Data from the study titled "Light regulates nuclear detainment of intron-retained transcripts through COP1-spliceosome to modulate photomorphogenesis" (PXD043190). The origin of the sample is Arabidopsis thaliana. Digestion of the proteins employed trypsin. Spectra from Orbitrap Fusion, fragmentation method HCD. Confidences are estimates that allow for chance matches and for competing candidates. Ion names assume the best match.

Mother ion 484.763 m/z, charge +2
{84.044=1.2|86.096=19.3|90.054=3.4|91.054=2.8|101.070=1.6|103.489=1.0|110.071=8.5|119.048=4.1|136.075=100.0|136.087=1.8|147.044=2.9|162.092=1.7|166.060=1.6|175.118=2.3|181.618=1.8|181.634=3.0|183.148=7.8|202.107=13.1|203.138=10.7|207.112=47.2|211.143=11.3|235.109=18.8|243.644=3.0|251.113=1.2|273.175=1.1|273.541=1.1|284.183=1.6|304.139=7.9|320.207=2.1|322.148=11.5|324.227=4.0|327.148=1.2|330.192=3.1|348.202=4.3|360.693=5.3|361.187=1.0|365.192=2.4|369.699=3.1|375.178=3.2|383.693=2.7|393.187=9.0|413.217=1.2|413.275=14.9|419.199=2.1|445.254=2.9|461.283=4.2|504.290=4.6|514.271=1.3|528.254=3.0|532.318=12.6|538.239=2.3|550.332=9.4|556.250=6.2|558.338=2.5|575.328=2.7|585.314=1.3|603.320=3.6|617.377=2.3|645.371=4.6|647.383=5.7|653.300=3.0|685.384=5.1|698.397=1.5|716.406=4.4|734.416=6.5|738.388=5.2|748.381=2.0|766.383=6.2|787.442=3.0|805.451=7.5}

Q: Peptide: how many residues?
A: Length: 9 residues.

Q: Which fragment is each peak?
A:
90.054  y1
203.138  y2
413.275  y4
550.332  y5
647.383  y6
734.416  y7
805.451  y8
235.109  b2
556.250  b5
653.300  b6
766.383  b7
383.693  b7^2
716.406  y7-H2O
787.442  y8-H2O
538.239  b5-H2O
748.381  b7-H2O
207.112  a2
528.254  a5
738.388  a7
183.148  int(PI-CO)
211.143  int(PI)
304.139  int(SPH-H2O)
322.148  int(SPH)
324.227  int(PIL)
348.202  int(HPI)
393.187  int(ASPH)
419.199  int(SPHP)
445.254  int(PHPI)
461.283  int(HPIL)
558.338  int(PHPIL)
86.096  L/I immonium
110.071  H immonium
136.075  Y immonium

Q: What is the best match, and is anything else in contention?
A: YASPHPILA [99%]

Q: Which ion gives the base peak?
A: m/z 136.075: Y immonium, the immonium ion of tyrosine.

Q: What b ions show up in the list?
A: b2, b5, b6 and b7.

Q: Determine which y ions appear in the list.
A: y1, y2, y4, y5, y6, y7 and y8.

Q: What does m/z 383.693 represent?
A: The ion b7^2 accounts for m/z 383.693: the first 7 residues (YASPHPI), charge 2+.